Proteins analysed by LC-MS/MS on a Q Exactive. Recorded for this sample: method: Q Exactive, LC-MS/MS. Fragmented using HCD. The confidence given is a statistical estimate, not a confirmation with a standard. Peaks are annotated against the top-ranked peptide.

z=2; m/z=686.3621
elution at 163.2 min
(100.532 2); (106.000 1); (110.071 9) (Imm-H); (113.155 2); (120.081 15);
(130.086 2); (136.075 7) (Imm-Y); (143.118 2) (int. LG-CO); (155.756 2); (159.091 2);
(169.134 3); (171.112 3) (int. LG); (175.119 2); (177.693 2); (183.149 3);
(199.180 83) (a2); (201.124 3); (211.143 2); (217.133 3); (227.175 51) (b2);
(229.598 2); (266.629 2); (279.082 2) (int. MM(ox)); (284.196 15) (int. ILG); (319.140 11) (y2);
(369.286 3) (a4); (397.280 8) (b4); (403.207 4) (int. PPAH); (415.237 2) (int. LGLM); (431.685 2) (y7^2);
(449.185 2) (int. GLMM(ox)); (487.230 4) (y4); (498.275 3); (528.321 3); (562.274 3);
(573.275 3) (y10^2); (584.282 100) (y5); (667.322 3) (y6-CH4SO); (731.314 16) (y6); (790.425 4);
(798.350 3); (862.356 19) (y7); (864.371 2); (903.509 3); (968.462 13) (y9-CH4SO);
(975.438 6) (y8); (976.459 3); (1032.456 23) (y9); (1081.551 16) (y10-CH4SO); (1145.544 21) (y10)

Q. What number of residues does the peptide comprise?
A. 12 amino acid residues.

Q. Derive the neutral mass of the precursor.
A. 1370.710 Da. Working: subtract the proton mass 1.00728 from the m/z, then multiply by 2.

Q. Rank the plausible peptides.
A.
1. LILGLMM(ox)PPAHY, near certain

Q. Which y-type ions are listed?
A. y2, y4, y5, y6, y7, y8, y9 and y10.